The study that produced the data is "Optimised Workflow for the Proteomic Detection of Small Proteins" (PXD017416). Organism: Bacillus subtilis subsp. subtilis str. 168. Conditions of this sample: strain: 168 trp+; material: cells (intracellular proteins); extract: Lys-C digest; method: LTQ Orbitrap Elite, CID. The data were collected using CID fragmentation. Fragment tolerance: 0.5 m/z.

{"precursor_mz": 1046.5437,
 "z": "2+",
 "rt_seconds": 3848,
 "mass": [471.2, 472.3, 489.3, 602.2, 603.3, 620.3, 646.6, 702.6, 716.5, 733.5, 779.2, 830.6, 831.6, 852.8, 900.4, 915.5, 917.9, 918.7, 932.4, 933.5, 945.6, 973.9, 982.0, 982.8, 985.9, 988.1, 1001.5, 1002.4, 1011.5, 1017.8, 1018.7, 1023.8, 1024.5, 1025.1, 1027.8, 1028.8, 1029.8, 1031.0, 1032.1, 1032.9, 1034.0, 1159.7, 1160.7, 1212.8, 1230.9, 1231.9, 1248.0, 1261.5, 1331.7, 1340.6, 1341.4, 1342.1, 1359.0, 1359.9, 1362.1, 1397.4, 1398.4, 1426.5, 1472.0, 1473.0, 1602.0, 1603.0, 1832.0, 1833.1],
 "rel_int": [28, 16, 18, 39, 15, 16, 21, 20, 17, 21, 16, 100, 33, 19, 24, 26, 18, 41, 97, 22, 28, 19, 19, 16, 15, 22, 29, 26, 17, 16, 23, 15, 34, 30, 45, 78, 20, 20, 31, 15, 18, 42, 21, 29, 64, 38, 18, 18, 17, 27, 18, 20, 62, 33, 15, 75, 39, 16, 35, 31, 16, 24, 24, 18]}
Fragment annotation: y7 830.6, y11 1230.9, y12 1359.0, y10 1159.7, y11 iso1 1231.9, y13 1472.0, y12 iso1 1359.9, y7 iso1 831.6, y13 iso1 1473.0, y11-H2O 1212.8, y8 945.6, b8-H2O 915.5, y14 or b14 1603.0, y10 iso1 1160.7, y5 646.6, y15++ or b15++ 852.8, b6-H2O 716.5
Possible identities: {"(+42.01)-AQM(+15.99)TMIQAITDALRTELK": "likely", "(+42.01)-AQMTM(+15.99)IQAITDALRTELK": "unlikely"}
The site of the modification is ambiguous.
Taxon: Bacillus subtilis